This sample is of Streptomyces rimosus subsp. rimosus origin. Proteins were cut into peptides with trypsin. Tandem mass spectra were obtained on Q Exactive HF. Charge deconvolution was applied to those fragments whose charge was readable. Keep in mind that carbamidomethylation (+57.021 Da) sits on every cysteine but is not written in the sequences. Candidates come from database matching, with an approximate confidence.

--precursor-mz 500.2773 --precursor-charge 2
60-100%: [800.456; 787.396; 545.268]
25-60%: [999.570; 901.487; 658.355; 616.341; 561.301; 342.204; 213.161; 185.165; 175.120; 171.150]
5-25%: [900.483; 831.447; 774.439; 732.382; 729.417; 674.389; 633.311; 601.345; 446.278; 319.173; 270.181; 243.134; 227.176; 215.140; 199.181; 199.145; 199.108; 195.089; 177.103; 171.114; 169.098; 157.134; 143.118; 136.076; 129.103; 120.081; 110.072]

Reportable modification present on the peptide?
No reportable modification.

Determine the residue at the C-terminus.
That is arginine (R).

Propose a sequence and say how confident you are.
VLELPEGSR 99%

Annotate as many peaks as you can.
y1 at 175.120, y3 at 319.173, y5 at 545.268, y6 at 658.355, y7 at 787.396, y8 at 900.483, b2 at 213.161, b3 at 342.204, a2 at 185.165

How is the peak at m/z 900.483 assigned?
m/z: 900.483 | Ion: y8 | Description: the last 8 residues (LELPEGSR), charge 1+

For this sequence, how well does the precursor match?
+0.4 ppm, based on a calculated m/z of 500.2771.

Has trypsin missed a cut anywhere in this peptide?
Missed cleavages: none.

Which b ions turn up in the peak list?
b2 and b3.